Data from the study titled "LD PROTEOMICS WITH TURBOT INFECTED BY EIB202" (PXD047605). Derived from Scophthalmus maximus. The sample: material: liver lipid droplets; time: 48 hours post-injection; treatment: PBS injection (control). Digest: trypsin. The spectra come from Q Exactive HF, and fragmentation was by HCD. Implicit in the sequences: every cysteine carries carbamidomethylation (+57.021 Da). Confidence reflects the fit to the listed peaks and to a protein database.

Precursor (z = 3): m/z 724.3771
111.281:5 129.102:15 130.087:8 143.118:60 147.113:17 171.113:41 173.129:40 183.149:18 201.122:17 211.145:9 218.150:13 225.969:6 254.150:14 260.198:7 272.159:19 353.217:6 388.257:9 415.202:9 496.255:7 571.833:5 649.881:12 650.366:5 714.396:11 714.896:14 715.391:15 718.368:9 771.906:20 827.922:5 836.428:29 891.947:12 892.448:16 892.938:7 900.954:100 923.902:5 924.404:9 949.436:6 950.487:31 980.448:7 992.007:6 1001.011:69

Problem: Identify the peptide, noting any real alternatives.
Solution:
1. AVTVEEDEGVRPGTTLEGLAK (high, 99%)

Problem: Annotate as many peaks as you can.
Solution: 129.102 is y1-H2O | 130.087 is y1-NH3 | 143.118 is a2 | 147.113 is y1 | 171.113 is b2 | 201.122 is y2-NH3 | 218.150 is y2 | 254.150 is b3-H2O | 272.159 is b3 | 353.217 is b4-H2O | 388.257 is y4 | 571.833 is y11^2 | 649.881 is y13^2 | 714.396 is y14^2 | 714.896 is y14^2 13C | 718.368 is parent-H2O^3 | 771.906 is y15^2 | 827.922 is b16^2 | 836.428 is y16^2 | 891.947 is y17-H2O^2 | 892.448 is b17^2 | 900.954 is y17^2 | 950.487 is y18^2 | 992.007 is y19-H2O^2 | 1001.011 is y19^2

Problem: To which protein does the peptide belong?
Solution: Acetyl-Coenzyme A acyltransferase 1 (acaa1, A0A8D3BHG7), residues 259 to 279.

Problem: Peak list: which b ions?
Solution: b2, b3, b16 and b17.

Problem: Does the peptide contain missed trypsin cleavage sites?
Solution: The peptide contains none.